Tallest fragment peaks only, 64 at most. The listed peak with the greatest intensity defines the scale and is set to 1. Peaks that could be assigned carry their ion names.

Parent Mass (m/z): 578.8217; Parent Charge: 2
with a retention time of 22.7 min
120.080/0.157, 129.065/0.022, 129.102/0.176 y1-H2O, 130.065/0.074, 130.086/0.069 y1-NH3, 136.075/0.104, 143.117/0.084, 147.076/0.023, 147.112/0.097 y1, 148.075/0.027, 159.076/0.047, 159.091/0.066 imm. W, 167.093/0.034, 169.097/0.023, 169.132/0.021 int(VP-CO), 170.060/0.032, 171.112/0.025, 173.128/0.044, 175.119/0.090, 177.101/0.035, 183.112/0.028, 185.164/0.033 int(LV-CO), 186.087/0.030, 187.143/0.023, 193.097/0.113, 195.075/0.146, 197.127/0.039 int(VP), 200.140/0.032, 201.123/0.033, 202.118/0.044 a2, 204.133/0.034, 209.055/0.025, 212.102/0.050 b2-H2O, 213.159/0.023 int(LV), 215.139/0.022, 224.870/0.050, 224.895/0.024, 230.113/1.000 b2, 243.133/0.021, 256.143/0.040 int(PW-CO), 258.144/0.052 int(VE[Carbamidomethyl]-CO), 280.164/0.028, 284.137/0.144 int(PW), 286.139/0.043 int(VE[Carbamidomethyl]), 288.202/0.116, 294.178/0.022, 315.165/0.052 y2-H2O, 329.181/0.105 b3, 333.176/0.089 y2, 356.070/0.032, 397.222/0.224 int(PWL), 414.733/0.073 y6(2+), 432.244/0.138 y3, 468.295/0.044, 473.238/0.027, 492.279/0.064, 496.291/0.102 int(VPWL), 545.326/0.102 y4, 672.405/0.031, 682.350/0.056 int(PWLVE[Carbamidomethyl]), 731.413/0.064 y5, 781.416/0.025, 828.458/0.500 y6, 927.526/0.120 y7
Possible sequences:
#1 TQVPWLVE[Carbamidomethyl]K | moderate
Neutral mass: 1155.629 Da

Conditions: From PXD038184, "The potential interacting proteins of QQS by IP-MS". Sampled organism(s): Arabidopsis thaliana. The study looks for proteins that interact with QQS during Arabidopsis pollen development. Anther proteins from wild type and from plants overexpressing tagged QQS (35S:QQS-Flag or 35S:QQS-GFP) at flower stages 12-15 were immunoprecipitated with anti-Flag or GFP-Trap beads and analysed by mass spectrometry. Experimental condition: material: anthers; time: flower stage 12-15; extract: immunoprecipitate. Proteins were proteolysed with trypsin. The instrument in this experiment was LTQ; ions were fragmented by HCD.